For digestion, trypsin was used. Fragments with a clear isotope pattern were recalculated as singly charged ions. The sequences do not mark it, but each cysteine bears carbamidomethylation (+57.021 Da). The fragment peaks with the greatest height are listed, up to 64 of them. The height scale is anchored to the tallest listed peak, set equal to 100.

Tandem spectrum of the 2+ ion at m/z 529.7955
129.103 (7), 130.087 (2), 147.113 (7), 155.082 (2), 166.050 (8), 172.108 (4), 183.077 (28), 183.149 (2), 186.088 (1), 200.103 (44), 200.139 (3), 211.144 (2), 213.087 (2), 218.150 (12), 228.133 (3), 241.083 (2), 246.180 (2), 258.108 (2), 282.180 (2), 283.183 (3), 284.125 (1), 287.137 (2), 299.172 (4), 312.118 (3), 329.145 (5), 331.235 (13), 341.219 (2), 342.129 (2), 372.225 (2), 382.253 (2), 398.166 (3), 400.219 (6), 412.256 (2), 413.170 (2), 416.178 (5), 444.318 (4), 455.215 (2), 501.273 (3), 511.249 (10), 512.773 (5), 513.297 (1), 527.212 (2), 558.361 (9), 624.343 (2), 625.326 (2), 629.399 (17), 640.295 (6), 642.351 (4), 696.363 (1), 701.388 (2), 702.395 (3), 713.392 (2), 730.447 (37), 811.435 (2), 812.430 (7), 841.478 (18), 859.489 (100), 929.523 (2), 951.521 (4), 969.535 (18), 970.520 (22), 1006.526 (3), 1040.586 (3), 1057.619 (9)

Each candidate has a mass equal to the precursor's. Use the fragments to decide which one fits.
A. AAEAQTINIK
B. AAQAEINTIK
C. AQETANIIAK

AQETANIIAK, choice C. Matched b and y ions stand at 1 for A, 1 for B and 10 for C.

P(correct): 0.99
What each peak is: y8+ 859.489; b2+ 200.103; y7+ 730.447; b2-NH3+ 183.077; y9-NH3+ 970.520; y9-H2O+ 969.535; y8-H2O+ 841.478; y6+ 629.399; y3+ 331.235; y2+ 218.150; y5+ 558.361; y1-H2O+ 129.103; y1+ 147.113; internal TANI 400.219; internal ETAN 416.178; b3+ 329.145; y4+ 444.318; a2+ 172.108; internal ANI 299.172; b3-NH3+ 312.118; y2-H2O+ 200.139; internal NI 228.133; internal QE 258.108; y1-NH3+ 130.087; b4-NH3+ 413.170; internal TAN 287.137; internal NII 341.219; internal ANII 412.256; internal AN 186.088